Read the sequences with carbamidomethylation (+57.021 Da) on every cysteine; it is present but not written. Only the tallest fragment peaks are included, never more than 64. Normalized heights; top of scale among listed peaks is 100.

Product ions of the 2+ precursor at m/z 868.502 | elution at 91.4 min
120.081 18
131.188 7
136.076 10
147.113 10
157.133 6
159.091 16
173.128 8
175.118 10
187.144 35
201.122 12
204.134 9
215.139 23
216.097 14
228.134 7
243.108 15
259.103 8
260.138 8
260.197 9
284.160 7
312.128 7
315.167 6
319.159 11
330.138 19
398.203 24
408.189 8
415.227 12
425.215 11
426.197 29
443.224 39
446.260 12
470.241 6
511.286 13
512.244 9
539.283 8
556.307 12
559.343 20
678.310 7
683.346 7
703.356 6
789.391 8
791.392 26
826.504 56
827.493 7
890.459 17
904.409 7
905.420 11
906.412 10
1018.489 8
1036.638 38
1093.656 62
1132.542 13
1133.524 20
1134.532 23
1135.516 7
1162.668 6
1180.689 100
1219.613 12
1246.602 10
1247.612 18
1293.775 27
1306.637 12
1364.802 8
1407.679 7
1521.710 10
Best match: LSGNALSGPIPAVLGELK - 0.99
Mods: none
Molecular formula: C78H134N20O24
Calculated monoisotopic mass: 1734.9880 Da
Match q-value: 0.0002
Protein's organism: Marchantia polymorpha
Order not shown by the fragments: L1-S2, G3-N4, P9-I10, P11-V13, G15-E16
Fragment assignments:
ion	m/z
y(1)	147.113
a(2)	173.128
b(2)	201.122
GNA internal	243.108
SGN internal	259.103
y(2)	260.197
SGNA internal	330.138
a(5)	415.227
b(5)-18	425.215
b(5)-17	426.197
b(5)	443.224
y(4)	446.260
b(6)-17	539.283
b(6)	556.307
y(5)	559.343
y(8)	826.504
y(10)	1036.638
y(11)	1093.656
y(12)	1180.689
y(13)	1293.775
y(14)	1364.802

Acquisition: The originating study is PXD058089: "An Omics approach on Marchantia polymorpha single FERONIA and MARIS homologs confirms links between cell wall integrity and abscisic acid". Sample organism: Marchantia polymorpha. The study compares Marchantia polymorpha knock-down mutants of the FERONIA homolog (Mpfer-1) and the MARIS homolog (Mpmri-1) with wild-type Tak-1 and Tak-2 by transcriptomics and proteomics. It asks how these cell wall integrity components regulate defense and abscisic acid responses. Experimental condition: run type: fraction series; material: thallus with rhizoids; pooled conditions: Tak-1, Tak-2, Mpfer-1, Mpmri-1; extract: strong cation exchange fractionation; fraction: SCX fraction 6. Protease: trypsin. Acquisition details: instrument Q Exactive Plus, fragmentation HCD.